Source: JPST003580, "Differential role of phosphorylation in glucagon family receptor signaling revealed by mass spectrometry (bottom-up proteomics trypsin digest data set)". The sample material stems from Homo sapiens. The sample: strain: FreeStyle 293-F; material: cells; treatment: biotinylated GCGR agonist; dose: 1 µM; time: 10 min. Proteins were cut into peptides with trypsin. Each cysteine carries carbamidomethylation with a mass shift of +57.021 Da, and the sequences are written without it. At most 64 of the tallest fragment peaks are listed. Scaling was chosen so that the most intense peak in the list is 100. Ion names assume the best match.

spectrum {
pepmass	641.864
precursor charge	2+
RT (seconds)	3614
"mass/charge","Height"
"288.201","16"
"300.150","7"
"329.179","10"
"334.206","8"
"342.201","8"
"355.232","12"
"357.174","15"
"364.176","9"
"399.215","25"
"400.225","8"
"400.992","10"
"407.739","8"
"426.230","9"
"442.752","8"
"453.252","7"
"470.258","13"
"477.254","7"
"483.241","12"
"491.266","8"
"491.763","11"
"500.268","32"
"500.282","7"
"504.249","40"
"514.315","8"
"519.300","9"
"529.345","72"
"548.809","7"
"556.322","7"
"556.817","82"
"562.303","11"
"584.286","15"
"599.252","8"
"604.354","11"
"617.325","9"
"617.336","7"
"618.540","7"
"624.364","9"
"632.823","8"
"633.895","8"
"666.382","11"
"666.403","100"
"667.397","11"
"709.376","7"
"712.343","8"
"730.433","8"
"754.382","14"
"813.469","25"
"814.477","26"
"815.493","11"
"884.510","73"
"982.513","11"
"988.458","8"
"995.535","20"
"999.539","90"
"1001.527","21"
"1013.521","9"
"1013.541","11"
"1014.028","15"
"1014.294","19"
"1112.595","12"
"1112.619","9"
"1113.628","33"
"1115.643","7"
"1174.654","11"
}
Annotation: y2 +IR (288.201), y4 +QI (529.345), y5 +H (666.403), y6 +F (813.469), y7 +A (884.510), y7^2 (442.752), y8 +D (999.539), y8^2 (500.268), y9 +I (1112.619), y9^2 (556.817), b5 (470.258), b6 +F (617.325), b7 +H (754.382), b9 +QI (995.535), y8-17 (982.513), y8-18^2 (491.266), y8-17^2 (491.763), y10-18^2 (604.354), internal-IID (342.201), internal-QII (355.232), y6+i (814.477)
Best hit: GIIDAFHQIIR 99%
Modifications: none; Elemental formula: C59H95N17O15; Bond coverage: 7 of 10; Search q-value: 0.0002; From protein: Peroxisomal membrane protein PMP34 (SLC25A17, O43808); Species: Homo sapiens